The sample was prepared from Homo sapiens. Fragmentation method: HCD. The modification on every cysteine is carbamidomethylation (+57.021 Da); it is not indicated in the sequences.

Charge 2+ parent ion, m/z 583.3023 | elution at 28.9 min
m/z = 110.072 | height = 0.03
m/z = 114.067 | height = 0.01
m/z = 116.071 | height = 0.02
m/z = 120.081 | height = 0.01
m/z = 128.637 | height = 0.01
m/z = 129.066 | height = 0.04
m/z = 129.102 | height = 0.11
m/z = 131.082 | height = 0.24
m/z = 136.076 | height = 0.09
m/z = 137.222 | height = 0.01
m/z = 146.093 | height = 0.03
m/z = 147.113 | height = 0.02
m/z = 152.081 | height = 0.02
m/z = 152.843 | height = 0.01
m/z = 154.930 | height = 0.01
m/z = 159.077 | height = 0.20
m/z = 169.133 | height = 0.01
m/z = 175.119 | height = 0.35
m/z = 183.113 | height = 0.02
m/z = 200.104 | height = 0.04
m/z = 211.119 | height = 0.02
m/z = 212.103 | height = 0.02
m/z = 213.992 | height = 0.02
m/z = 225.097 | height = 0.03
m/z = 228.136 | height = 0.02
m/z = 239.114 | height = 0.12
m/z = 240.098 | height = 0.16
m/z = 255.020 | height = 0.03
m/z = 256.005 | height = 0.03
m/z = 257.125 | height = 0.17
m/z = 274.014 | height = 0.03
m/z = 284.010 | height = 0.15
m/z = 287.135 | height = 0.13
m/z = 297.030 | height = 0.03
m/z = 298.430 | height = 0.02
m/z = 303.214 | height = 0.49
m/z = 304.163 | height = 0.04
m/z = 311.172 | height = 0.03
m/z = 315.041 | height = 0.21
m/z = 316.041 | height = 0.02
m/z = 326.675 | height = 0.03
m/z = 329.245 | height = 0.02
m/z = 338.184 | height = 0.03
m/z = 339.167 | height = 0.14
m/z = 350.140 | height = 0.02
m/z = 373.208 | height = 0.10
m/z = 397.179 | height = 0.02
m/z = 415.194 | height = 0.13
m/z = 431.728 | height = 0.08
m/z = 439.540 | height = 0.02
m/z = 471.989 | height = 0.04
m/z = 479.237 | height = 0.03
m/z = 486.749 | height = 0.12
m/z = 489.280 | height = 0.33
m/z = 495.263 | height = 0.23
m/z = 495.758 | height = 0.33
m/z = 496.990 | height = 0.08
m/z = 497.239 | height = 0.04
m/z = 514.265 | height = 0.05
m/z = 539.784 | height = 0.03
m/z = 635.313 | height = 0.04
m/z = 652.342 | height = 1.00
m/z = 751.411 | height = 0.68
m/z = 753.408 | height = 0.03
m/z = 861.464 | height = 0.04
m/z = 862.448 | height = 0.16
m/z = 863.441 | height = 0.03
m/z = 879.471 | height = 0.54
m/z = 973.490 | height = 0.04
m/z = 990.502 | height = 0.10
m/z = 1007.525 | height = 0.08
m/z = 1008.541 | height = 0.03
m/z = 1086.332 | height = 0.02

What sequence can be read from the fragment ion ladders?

Given a precursor m/z of 583.3023 and a charge of 2+, the neutral mass equals 1164.590 Da.

We read the y series from the C-terminus, starting from water plus a proton (19.018):
y1 175.119: +156.101 = R
y2 303.214: +128.095 = K
y? 489.280: +186.066 = a gap that fits W, or A + D, or E + G (order open)
y? 652.342: +163.062 = Y
y? 751.411: +99.069 = V
y? 879.471: +128.060 = Q
y? 1007.525: +128.054 = Q
Intact peptide (MH+) less the final y ion: 158.07 = a gap that fits A + S, or G + T (order open)

b ions, from the N-terminus, starting at a proton (1.007):
b2 159.077: +158.070 = a gap that fits A + S, or G + T (order open)
b3 287.135: +128.058 = Q
b4 415.194: +128.059 = Q
b5 514.265: +99.071 = V

These singly charged ions give only part of the sequence: [gap 158.070]QQVY[gap 186.066]KR.

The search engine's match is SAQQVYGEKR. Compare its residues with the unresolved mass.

The gap of 158.070 is SA, calculated 158.069.
The gap of 186.066 is GE, calculated 186.064.
Its calculated mass is 1164.589 Da, and the precursor gives 1164.590.

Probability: 0.99
Labelled peaks:
m/z 131.08: a(2)+
m/z 136.08: immonium Y
m/z 159.08: b(2)+
m/z 175.12: y(1)+
m/z 200.10: internal AQ
m/z 228.14: internal QV
m/z 257.13: internal QQ
m/z 287.14: b(3)+
m/z 303.21: y(2)+
m/z 326.68: y(5)++
m/z 397.18: b(4)-H2O+
m/z 415.19: b(4)+
m/z 431.73: y(7)-NH3++
m/z 489.28: y(4)+
m/z 495.26: y(8)-H2O++
m/z 495.76: y(8)-NH3++
m/z 497.24: b(5)-NH3+
m/z 514.27: b(5)+
m/z 539.78: y(9)++
m/z 635.31: y(5)-NH3+
m/z 652.34: y(5)+
m/z 751.41: y(6)+
m/z 861.46: y(7)-H2O+
m/z 862.45: y(7)-NH3+
m/z 879.47: y(7)+
m/z 990.50: y(8)-NH3+
m/z 1007.53: y(8)+